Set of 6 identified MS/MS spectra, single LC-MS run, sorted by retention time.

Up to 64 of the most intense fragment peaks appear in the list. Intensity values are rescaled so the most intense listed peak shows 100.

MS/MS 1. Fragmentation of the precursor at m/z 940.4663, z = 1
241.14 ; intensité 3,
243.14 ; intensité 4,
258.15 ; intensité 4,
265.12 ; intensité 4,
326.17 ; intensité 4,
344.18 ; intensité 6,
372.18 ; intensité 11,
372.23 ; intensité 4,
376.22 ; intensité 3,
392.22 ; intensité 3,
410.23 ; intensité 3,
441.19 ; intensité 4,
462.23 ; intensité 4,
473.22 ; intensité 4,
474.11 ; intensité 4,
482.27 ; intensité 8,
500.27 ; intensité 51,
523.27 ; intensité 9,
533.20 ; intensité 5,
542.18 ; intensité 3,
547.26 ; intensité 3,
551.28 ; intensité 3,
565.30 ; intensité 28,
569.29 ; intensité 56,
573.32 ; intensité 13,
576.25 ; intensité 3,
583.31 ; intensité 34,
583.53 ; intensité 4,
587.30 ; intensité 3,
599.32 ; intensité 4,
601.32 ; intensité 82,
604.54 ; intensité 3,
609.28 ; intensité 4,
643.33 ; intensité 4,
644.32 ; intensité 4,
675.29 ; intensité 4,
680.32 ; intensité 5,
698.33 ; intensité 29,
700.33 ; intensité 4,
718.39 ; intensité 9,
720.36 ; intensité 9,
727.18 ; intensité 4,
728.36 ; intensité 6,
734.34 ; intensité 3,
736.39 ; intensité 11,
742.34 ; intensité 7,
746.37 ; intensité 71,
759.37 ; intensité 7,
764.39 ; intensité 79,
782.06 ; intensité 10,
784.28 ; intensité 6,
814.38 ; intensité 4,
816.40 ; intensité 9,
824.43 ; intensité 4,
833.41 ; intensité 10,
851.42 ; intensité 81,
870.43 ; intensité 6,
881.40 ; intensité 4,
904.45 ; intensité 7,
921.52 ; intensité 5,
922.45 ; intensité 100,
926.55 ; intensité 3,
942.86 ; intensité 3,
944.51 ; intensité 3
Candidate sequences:
1) ELEKTYSA: 0.99
Ions assigned:
243.14  b2
258.15  int. EK
344.18  a3
372.18  b3
441.19  y4
482.27  b4-H2O
500.27  b4
569.29  y5
583.31  b5-H2O
601.32  b5
680.32  y6-H2O
698.33  y6
736.39  a6
746.37  b6-H2O
764.39  b6
833.41  b7-H2O
851.42  b7
922.45  prec-H2O

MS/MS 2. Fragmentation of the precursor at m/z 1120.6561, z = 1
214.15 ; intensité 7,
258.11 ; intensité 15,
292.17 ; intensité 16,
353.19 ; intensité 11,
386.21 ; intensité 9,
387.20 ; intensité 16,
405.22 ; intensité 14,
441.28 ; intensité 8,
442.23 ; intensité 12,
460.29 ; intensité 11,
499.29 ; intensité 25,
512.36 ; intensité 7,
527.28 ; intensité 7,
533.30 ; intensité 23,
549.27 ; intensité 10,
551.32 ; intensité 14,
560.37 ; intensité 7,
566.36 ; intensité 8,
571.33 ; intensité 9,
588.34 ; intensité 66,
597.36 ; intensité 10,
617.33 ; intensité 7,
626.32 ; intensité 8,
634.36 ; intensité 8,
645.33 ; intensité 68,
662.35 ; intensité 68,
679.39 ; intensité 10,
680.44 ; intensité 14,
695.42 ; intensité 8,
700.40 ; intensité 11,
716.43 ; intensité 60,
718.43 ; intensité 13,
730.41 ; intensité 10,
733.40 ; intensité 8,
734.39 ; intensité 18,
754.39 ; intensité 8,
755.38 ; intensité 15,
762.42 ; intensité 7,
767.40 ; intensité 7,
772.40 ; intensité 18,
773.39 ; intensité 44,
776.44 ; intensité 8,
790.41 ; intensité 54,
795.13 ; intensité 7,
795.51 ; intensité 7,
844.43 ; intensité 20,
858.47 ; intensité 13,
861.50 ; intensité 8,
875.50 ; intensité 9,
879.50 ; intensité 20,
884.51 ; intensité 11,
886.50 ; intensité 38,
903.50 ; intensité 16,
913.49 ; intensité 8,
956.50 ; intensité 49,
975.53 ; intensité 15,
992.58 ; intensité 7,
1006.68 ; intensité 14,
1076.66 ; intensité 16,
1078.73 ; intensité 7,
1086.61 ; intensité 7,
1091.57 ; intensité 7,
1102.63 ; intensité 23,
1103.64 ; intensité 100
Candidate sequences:
1) QLYKEQLAK: 0.99
Ions assigned:
214.15  a2
258.11  int. EQ
292.17  int. YK
386.21  int. KEQ
405.22  b3
441.28  y4-H2O
442.23  int. EQLA
499.29  int. KEQL
533.30  b4
549.27  int. YKEQ
588.34  y5
634.36  a5
645.33  b5-NH3
662.35  b5
716.43  y6
762.42  a6
772.40  b6-H2O
773.39  b6-NH3
790.41  b6
861.50  y7-H2O
875.50  a7
879.50  y7
903.50  b7
956.50  b8-H2O
992.58  y8
1102.63  prec-H2O
1103.64  prec-NH3

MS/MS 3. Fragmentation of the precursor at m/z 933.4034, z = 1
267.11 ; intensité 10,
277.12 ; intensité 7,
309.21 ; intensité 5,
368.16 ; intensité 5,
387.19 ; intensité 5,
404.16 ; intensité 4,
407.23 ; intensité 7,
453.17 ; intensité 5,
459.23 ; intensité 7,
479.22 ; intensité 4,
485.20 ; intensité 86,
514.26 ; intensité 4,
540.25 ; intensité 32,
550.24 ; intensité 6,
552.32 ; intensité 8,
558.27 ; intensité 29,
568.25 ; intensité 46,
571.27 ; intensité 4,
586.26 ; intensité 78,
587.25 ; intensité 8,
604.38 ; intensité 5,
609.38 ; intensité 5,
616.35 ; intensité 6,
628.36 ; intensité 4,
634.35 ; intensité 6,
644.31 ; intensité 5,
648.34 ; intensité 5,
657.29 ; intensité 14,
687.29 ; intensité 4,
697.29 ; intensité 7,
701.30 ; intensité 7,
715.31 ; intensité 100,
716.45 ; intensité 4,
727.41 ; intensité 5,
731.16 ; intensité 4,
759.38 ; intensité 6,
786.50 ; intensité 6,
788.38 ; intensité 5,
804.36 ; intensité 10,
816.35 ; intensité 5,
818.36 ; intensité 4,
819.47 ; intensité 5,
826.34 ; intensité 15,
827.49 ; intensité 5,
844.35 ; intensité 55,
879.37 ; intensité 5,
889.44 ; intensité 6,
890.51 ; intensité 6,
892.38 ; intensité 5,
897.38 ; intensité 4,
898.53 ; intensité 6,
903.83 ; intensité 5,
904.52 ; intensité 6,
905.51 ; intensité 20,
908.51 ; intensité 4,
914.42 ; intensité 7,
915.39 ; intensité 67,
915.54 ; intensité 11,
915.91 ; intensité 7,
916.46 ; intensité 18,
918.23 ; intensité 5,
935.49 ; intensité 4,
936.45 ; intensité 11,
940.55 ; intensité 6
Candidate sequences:
1) EFATHEEA: 0.95
Ions assigned:
267.11  int. HE
277.12  b2
368.16  int. THE
485.20  y4
558.27  a5
568.25  b5-H2O
586.26  b5
657.29  y6
697.29  b6-H2O
715.31  b6
804.36  y7
816.35  a7
826.34  b7-H2O
844.35  b7
915.39  prec-H2O

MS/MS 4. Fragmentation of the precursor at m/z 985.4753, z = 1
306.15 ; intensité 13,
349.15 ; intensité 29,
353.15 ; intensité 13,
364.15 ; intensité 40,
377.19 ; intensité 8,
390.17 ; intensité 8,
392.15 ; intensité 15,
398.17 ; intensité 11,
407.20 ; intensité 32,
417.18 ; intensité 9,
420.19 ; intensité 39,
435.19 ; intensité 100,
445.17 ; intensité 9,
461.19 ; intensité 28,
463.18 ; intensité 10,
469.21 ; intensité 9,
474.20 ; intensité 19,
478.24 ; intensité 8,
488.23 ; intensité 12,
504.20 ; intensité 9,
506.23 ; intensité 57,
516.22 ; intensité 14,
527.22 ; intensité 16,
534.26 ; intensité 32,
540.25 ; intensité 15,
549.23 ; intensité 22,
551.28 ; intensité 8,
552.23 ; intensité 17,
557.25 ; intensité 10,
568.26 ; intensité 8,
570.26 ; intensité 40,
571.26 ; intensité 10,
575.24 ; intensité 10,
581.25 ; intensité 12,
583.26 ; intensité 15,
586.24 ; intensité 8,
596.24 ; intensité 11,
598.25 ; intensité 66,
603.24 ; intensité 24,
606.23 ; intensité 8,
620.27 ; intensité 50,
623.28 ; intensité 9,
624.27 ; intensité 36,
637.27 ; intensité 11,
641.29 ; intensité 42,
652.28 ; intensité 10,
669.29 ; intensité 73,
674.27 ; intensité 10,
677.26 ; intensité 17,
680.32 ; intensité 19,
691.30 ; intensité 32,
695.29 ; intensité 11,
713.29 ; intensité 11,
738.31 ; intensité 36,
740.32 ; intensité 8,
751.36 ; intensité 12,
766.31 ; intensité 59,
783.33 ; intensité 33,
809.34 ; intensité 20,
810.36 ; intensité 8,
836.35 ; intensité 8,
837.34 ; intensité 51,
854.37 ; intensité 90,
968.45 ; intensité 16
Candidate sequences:
1) YAAEYANAL: 0.99
Ions assigned:
306.15  b3
349.15  int. YAN
364.15  int. AEY
407.20  a4
417.18  b4-H2O
420.19  int. YANA
435.19  b4
534.26  y5-NH3
551.28  y5
570.26  a5
571.26  a5 isotope
598.25  b5
641.29  a6
669.29  b6
680.32  y6
751.36  y7
766.31  b7-NH3
783.33  b7
836.35  b8-H2O
837.34  b8-NH3
854.37  b8
968.45  prec-NH3

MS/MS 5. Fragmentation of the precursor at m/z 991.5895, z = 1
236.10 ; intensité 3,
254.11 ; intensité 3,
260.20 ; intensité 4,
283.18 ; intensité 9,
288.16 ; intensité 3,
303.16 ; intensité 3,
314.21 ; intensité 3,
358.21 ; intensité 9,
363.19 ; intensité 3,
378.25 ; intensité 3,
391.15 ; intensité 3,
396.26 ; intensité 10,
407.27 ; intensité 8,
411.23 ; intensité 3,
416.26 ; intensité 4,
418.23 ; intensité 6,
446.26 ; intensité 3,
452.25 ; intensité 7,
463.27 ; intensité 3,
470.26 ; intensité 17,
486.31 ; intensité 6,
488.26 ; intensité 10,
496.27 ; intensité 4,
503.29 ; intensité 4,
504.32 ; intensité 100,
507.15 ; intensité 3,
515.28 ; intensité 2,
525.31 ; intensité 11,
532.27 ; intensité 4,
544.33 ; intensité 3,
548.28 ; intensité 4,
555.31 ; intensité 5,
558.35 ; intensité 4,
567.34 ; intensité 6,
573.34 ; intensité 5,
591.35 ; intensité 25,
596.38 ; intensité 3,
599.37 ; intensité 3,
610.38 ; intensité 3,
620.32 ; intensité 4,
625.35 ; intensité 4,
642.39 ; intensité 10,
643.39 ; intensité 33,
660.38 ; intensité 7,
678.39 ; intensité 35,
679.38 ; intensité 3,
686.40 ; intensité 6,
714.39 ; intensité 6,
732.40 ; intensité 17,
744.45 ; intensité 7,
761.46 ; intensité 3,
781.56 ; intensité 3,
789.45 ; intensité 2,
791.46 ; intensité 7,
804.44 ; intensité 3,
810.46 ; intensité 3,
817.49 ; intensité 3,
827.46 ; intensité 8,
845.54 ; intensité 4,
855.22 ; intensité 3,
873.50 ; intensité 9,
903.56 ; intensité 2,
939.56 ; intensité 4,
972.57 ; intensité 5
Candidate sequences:
1) SLLSSPFLK: 0.99
Ions assigned:
260.20  y2
288.16  int. LSS
314.21  b3
358.21  int. PFL
407.27  y3
470.26  b5-H2O
486.31  y4-H2O
488.26  b5
504.32  y4
573.34  y5-H2O
591.35  y5
660.38  y6-H2O
678.39  y6
714.39  b7-H2O
732.40  b7
791.46  y7
827.46  b8-H2O

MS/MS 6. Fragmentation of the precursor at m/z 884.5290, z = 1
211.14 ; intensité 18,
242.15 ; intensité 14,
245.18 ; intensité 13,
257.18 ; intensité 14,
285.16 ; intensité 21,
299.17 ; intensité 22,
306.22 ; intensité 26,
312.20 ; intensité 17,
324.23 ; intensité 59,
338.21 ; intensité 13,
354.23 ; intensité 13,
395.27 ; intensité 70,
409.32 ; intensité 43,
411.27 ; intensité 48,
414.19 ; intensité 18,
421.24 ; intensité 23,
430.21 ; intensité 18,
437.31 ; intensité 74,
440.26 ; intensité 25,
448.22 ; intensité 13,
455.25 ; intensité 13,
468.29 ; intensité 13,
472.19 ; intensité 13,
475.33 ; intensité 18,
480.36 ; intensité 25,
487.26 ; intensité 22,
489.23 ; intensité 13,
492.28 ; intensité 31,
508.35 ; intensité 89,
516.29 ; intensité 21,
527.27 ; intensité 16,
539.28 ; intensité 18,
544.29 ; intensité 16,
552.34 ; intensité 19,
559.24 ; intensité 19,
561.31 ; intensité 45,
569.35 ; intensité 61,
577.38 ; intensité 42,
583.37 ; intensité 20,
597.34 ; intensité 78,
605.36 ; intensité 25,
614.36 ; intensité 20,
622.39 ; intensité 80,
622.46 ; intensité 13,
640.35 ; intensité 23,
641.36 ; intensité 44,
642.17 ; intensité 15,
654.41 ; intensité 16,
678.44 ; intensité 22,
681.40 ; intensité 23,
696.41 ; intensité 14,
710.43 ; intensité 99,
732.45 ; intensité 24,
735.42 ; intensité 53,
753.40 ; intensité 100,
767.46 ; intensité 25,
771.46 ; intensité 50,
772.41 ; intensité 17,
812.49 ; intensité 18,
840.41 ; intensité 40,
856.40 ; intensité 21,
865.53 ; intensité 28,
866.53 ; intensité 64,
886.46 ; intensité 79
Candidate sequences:
1) LPIIANMI: 0.95
Ions assigned:
211.14  b2
299.17  int. IAN
324.23  b3
395.27  int. PIIA
409.32  a4
430.21  y4-H2O
437.31  b4
448.22  y4
480.36  a5
508.35  b5
544.29  y5-NH3
561.31  y5
605.36  b6-NH3
622.39  b6
640.35  int. PIIANM
735.42  b7-H2O
753.40  b7
771.46  y7
866.53  prec-H2O

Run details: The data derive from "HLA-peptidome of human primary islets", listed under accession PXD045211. Species sampled: Homo sapiens. Conditions of this sample: material: pancreatic islets; clinical group: non-diabetic donor; treatment: none (untreated); extract: HLA class I-bound peptides (W6/32 immunoprecipitation). Peptides analyzed as is, no protease digest. Mass spectrometer used: timsTOF SCP.